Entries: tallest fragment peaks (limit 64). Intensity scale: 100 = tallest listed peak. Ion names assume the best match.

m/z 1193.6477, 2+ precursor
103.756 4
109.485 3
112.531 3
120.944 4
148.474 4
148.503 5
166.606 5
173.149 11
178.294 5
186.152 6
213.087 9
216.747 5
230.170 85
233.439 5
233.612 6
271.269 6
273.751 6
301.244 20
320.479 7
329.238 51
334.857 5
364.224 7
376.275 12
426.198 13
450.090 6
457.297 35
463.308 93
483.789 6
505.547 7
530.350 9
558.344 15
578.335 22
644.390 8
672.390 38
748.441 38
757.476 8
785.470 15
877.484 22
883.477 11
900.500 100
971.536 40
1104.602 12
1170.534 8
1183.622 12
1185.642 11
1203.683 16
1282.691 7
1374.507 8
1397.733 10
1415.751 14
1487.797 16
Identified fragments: 376.28 y1 +K[TMT6plex] | 463.31 y2 +S | 578.34 y3 +D | 748.44 y5 +GL | 877.48 y6 +E | 1104.60 y8 +NI | 1203.68 y9 +V | 1415.75 y11 +PD | 329.24 b1 +[TMT6plex]-V | 457.30 b2 +Q | 558.34 b3 +T | 672.39 b4 +N | 785.47 b5 +L | 900.50 b6 +D | 971.54 b7 +A | 1183.62 b9 +PD | 1282.69 b10 +V | 883.48 b6-NH3 | 301.24 a1 | 530.35 a3 | 644.39 a4 | 757.48 a5 | 213.09 internal PD | 426.20 internal PDVN | 230.17 tag ion
Match: [TMT6plex]-VQTNLDAPDVNIEGLDSK[TMT6plex]
Estimated probability: 0.99
Chemical formula: C97[13C]8H174N24[15N]2O36
Theoretical neutral mass: 2385.2793 Da
Mass error: +0.6 ppm
Share of listed intensity explained: 81%
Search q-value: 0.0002
Protein match: AHNAK nucleoprotein (AHNAK, A0A8C0MJ24)
Taxon: Canis lupus
Neutral mass: 2385.281 Da
Stretches of unproven order: P8-D9, N11-I12, G14-L15

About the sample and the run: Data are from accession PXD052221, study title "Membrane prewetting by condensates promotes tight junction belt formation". Source organism: Canis lupus familiaris. Sample conditions: strain: MDCK-II. Proteins were cut into peptides with trypsin. The peptides were measured on Orbitrap Fusion Lumos.